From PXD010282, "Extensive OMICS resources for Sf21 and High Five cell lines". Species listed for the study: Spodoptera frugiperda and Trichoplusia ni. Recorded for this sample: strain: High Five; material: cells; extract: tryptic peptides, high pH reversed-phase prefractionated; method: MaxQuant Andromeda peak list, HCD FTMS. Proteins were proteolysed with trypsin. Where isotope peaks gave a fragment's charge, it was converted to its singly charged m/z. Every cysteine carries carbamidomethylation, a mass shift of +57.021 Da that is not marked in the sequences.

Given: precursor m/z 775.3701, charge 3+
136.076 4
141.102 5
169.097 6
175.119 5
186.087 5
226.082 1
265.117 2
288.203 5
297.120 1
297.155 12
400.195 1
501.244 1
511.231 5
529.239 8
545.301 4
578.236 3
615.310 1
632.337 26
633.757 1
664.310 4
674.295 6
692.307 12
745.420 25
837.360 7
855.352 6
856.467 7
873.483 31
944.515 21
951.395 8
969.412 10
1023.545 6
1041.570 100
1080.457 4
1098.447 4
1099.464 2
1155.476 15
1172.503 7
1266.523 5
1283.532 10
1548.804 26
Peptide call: EYVHYYNEGQPAQLSQELR (confident, 99%)
Modified residues: none | Calculated monoisotopic mass: 2323.0869 Da | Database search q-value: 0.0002 | Source protein: Transmembrane protein 177-like (LOC113497284, A0A7E5VW55) | Position in protein: 47-65 | Species: Trichoplusia ni | Observed mass: 2323.088 Da
What each peak is:
y1: 175.12
y2: 288.20
y4: 545.30
y5: 632.34
y6: 745.42
y7: 873.48
y8: 944.52
y9: 1041.57
b4: 529.24
b5: 692.31
b7: 969.41
b8: 1098.45
b9: 1155.48
b9++: 578.24
b10: 1283.53
y5-NH3: 615.31
y9-H2O: 1023.55
b4-H2O: 511.23
b5-H2O: 674.30
b6-H2O: 837.36
b7-H2O: 951.40
b10-NH3++: 633.76
a2: 265.12
a4: 501.24
a5: 664.31
internal-PA-CO: 141.10
internal-PA: 169.10
internal-GQ: 186.09
internal-QPA: 297.16
internal-YVH: 400.20
immonium Y: 136.08